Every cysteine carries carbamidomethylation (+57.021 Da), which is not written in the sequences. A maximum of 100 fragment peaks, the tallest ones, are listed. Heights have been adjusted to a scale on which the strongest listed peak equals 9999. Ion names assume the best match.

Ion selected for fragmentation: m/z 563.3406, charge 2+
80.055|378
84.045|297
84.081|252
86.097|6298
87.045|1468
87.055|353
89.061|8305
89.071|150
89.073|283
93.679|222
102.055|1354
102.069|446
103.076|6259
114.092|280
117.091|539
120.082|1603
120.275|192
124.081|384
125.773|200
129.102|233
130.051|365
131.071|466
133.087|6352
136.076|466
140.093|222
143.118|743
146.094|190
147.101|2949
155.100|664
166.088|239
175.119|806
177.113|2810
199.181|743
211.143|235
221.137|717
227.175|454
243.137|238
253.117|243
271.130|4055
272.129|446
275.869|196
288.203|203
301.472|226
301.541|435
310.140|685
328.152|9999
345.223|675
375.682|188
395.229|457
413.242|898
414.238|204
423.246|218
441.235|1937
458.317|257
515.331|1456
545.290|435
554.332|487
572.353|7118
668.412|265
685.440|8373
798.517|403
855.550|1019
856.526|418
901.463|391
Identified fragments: 175.119 (y1 +R) | 288.203 (y2 +L) | 345.223 (y3 +G) | 515.331 (y5 +GL) | 572.353 (y6 +G) | 685.440 (y7 +L) | 798.517 (y8 +I) | 855.550 (y9 +G) | 271.130 (b2 +[+27.9949]-LE) | 328.152 (b3 +G) | 441.235 (b4 +I) | 668.412 (y7-NH3) | 253.117 (b2-H2O) | 310.140 (b3-H2O) | 114.092 (a1) | 243.137 (a2) | 413.242 (a4) | 554.332 (p-H2O 2+) | 199.181 (int(IL-CO)) | 227.175 (int(IL)) | 84.045 (imm E-H2O) | 86.097 (imm L/I) | 102.055 (imm E)
Rank 1: [+27.9949]-LEGILGGLGLR - strong
PTMs: formylation on the N-terminus
Molecular formula: C50H88N14O15
Calculated monoisotopic mass: 1124.6554 Da
Mass error: +10.0 ppm
Share of listed intensity explained: 54%
Bonds covered: 8 of 10
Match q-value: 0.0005
Protein match: Haloacid dehalogenase-like hydrolase domain-containing protein 3 (HDHD3, Q9BSH5)
Position in protein: 141-151
Species: Homo sapiens

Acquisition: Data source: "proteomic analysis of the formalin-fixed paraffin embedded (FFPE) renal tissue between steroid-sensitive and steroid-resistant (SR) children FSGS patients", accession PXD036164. Organism(s): Homo sapiens. Recorded for this sample: material: kidney biopsy, formalin-fixed paraffin-embedded; clinical group: focal segmental glomerulosclerosis (children). Enzymatic digestion was performed using trypsin. Mass spectrometer: Q Exactive HF. Fragmentation method: HCD.